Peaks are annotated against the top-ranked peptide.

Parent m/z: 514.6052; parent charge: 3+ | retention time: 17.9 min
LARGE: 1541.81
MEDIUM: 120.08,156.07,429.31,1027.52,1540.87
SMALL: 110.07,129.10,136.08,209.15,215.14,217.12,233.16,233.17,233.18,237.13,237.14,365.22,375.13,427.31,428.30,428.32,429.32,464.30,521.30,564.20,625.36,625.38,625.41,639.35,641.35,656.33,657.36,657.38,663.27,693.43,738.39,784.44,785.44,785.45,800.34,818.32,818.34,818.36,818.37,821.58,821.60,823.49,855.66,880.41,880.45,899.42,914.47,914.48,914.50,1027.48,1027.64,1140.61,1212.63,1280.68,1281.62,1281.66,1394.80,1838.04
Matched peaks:
- y1, 156.07
- y7, 818.34
- y11, 1281.62
- b5, 625.38
- y2-H2O, 237.13
- a2, 233.17
- H immonium, 110.07
- F immonium, 120.08
Shortlist: {"FIKVHVGDEDFVH": "90%"}
Mods: none | Formula: C72H104N18O20 | Mass error: +17.1 ppm | Share of listed intensity explained: 16% | Cleavages seen: 4 of 12 | Protein: Cystatin-B (CSTB, P04080) | Residues: 54-66 | Residues the ladder does not order: F1-I2, K3-H5, G7-V12

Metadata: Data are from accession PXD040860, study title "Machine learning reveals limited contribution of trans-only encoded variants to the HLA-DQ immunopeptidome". Taxonomy: Homo sapiens. HLA-DQ-bound peptides were purified with an HLA-DQ-specific antibody from 16 HLA-homozygous B lymphoblastoid cell lines covering 14 frequent HLA-DQ molecules. The data were used to train and evaluate a peptide presentation predictor and to test whether trans-only HLA-DQ alpha/beta variants contribute to the HLA-DQ immunopeptidome. Each cell line's eluate was fractionated by reversed-phase HPLC, and each fraction was run separately. Sample conditions: run type: fraction series; strain: IHW09063; material: HLA-homozygous B lymphoblastoid cells; medium: RPMI with 15% fetal bovine serum and sodium pyruvate; extract: HLA-DQ-bound peptides (SPVL3 antibody affinity eluate); fraction: RP-HPLC fraction 20. Digestion: none; peptides measured without protease treatment. Spectra from TripleTOF 5600.